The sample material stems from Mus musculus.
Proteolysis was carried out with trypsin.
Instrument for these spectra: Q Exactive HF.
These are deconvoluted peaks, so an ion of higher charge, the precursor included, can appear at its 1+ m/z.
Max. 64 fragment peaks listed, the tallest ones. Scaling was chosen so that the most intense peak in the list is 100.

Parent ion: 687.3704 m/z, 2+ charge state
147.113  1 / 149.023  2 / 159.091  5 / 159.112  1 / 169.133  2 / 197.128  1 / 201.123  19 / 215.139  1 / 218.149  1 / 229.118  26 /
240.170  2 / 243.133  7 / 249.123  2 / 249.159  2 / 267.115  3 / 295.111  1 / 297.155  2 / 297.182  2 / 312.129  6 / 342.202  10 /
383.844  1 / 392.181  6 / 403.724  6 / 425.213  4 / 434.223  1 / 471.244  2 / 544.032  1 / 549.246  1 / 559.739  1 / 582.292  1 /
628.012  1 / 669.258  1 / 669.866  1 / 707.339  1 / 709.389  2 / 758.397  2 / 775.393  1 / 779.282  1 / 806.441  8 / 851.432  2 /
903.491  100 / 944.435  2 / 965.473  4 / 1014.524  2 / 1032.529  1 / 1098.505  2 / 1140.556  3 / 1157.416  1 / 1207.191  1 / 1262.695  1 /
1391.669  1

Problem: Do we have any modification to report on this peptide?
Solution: No, none to report.

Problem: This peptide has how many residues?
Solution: Length: 13 residues.

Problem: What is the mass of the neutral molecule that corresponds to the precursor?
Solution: 1372.726 Da. Working: subtract the proton mass 1.00728 from the m/z, then multiply by 2.

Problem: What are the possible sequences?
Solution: DILEPPTSGGFLK, 99%

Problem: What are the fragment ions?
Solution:
- y1, 147.113
- a2, 201.123
- internal LE-CO, 215.139
- b2, 229.118
- internal LE, 243.133
- b3, 342.202
- y8++, 403.724
- b4, 471.244
- y7, 709.389
- y8, 806.441
- y9, 903.491
- y10-H2O, 1014.524
- y10, 1032.529

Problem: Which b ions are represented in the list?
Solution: b2, b3 and b4.

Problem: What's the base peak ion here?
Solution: That peak, m/z 903.491, is y9: the last 9 residues (PPTSGGFLK), charge 1+.

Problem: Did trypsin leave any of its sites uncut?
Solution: No, none.

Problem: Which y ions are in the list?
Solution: y1, y7, y8, y9 and y10.